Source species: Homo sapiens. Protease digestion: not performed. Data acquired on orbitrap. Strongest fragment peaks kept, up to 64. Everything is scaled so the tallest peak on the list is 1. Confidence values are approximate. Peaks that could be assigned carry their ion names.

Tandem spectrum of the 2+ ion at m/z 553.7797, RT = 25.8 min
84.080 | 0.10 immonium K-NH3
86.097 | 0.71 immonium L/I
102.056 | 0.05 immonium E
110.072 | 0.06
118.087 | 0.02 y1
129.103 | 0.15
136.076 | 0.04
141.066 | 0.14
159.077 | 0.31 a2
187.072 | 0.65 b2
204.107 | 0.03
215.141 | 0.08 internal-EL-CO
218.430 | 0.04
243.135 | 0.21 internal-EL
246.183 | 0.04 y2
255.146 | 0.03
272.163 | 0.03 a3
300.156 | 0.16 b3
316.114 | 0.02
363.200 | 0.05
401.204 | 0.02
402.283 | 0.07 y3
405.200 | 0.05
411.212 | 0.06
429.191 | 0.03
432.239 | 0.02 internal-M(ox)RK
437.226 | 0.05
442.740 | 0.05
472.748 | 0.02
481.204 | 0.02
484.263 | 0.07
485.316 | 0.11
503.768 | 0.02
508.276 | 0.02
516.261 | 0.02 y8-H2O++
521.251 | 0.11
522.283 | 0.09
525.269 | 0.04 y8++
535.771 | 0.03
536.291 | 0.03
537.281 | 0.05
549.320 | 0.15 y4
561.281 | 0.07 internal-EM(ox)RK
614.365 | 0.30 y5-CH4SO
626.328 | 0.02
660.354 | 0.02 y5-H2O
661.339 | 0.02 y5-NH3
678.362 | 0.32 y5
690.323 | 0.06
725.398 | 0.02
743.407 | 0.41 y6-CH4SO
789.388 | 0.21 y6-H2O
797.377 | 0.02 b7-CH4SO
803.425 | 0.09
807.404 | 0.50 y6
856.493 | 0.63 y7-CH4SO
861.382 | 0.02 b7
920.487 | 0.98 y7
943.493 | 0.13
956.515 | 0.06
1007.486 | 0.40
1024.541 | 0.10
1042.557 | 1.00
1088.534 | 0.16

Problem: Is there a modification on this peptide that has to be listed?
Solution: Yes. Modification(s): oxidation on M6.

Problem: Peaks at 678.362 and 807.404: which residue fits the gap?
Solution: A gap of 129.042 fits glutamate (E), residue mass 129.043.

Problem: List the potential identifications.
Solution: GELEEM(ox)RKV
Confidence: very high, 99%

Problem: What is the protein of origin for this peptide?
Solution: Nesprin-3 (SYNE3, Q6ZMZ3), residues 300 to 308.

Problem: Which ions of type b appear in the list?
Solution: b2, b3 and b7.

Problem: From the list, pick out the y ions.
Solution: y1, y2, y3, y4, y5, y6, y7 and y8.